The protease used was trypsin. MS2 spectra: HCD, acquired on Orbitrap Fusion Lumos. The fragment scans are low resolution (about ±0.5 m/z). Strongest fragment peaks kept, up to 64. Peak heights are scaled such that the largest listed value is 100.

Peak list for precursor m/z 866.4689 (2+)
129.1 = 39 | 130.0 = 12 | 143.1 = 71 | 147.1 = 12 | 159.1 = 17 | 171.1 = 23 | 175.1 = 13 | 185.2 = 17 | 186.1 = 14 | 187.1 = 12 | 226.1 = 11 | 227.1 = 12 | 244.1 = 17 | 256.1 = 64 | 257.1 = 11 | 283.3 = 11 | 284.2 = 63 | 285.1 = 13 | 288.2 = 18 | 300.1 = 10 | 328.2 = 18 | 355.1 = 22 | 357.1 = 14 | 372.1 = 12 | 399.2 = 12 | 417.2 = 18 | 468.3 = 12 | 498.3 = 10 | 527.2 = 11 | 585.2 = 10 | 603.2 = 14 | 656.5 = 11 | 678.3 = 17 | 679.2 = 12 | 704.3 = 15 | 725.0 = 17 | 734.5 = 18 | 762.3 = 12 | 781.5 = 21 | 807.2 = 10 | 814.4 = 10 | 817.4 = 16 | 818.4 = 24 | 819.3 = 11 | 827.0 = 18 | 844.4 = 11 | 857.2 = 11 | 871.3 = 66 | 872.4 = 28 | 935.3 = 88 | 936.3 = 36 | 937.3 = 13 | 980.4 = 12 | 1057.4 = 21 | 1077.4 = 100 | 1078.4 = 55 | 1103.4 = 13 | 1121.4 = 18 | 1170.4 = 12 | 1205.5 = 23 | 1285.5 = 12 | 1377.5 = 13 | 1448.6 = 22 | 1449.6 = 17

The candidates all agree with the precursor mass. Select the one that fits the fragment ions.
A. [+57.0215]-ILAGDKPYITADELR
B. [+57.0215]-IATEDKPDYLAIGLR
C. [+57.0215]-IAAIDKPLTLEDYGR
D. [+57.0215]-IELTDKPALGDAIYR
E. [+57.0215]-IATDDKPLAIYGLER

A.

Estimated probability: 85%
Explained peaks: 1077.4 [y9], 143.1 [a1], 256.1 [a2], 284.2 [b2], 1078.4 [y9 isotope], 171.1 [b1], 1205.5 [y10], 1448.6 [y13], 355.1 [b3], 781.5 [y14^2], 417.2 [y3], 288.2 [y2], 725.0 [y13^2], 1449.6 [y13 isotope], 817.4 [y7], 704.3 [y6], 603.2 [y5], 1377.5 [y12], 175.1 [y1], 399.2 [y3-H2O], 980.4 [y8], 527.2 [b5], 585.2 [y5-H2O]